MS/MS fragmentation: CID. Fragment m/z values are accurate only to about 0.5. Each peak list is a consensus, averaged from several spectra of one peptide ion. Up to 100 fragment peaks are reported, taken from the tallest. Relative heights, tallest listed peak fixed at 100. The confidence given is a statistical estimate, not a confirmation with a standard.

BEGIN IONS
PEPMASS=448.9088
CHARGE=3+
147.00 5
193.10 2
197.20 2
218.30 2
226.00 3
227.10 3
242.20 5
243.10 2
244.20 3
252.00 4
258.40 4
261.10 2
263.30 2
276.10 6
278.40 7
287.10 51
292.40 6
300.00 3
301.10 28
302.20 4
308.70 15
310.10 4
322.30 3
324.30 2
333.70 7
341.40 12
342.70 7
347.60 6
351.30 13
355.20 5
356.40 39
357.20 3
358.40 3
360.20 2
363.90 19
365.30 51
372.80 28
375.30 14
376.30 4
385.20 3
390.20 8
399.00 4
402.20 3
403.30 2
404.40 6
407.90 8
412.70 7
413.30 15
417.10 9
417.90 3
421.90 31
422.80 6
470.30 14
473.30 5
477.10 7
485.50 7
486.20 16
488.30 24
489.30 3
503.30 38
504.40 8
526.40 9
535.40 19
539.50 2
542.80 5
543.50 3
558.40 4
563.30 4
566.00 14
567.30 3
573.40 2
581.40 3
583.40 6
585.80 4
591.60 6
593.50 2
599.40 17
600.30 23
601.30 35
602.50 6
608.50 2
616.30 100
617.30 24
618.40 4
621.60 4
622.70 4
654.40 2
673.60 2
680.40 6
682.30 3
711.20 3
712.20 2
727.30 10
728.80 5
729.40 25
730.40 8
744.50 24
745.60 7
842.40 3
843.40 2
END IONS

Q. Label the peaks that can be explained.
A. y(2) (276.10), y(3) (375.30), y(4) (503.30), y(5) (616.30), y(5)^2 (308.70), y(6) (744.50), y(6)^2 (372.80), b(2) (244.20), b(4) (488.30), b(5) (601.30), b(5)^2 (301.10), b(6) (729.40), b(6)^2 (365.30), b(7) (842.40), b(7)^2 (421.90), b(9)^2 (535.40), b(10)^2 (600.30), y(5)-NH3 (599.40), y(6)-H2O^2 (363.90), b(4)-H2O (470.30), b(6)-H2O^2 (356.40), b(9)-H2O^2 (526.40), b(8)^2 or y(4)-NH3 (486.20), y(3) 13C (376.30), b(4) 13C (489.30), y(4) 13C (504.40), y(5) 13C (617.30), b(6) 13C (730.40), y(6) 13C (745.60), b(7) 13C (843.40)

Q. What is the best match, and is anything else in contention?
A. SRDELQIQVEK, confident, 99%

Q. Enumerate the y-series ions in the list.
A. y2, y3, y4, y5 and y6.